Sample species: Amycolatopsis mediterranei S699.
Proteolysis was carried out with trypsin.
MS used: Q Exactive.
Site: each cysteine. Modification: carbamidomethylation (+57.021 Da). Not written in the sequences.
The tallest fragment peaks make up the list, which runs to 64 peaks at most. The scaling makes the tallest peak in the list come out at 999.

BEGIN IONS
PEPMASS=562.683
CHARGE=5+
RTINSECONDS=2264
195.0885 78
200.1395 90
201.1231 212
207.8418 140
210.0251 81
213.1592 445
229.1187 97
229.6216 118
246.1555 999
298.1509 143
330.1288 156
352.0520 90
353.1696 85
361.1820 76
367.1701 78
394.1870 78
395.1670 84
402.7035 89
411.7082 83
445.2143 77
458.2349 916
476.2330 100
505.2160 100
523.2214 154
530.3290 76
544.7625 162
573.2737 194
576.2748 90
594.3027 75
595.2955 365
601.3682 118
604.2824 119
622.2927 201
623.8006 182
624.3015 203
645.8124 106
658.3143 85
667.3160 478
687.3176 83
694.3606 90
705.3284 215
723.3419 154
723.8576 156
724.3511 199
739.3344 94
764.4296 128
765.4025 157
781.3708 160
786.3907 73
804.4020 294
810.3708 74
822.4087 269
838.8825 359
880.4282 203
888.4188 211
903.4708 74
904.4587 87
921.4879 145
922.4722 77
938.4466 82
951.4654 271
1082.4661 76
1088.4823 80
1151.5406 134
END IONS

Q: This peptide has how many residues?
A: A total of 27 residues.

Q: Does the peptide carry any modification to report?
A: Negative.

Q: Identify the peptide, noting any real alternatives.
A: LVEAGHQVTVVDDLSTGHADAVHPDAR, probability 0.99

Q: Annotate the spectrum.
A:
- 246.1555: y2
- 458.2349: y4
- 667.3160: y13^2
- 213.1592: b2
- 595.2955: y5
- 838.8825: y16^2
- 951.4654: y9
- 201.1231: int(VT)
- 888.4188: y17^2
- 880.4282: y8
- 624.3015: y12^2 M+1
- 573.2737: y11^2
- 623.8006: y12^2
- 544.7625: y10^2
- 781.3708: y15^2
- 765.4025: y7
- 723.8576: y14^2
- 330.1288: int(VDD)
- 298.1509: y5^2
- 229.6216: y4^2
- 476.2330: y9^2
- 229.1187: int(VE)
- 694.3606: y6
- 658.3143: y13-H2O^2
- 395.1670: int(EAGH)
- 195.0885: int(GH)
- 367.1701: int(TGHA)
- 445.2143: y13^3
- 361.1820: y3

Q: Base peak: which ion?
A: The m/z 246.1555 peak is y2, meaning the last 2 residues (AR), charge 1+.

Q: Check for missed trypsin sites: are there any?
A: None were missed.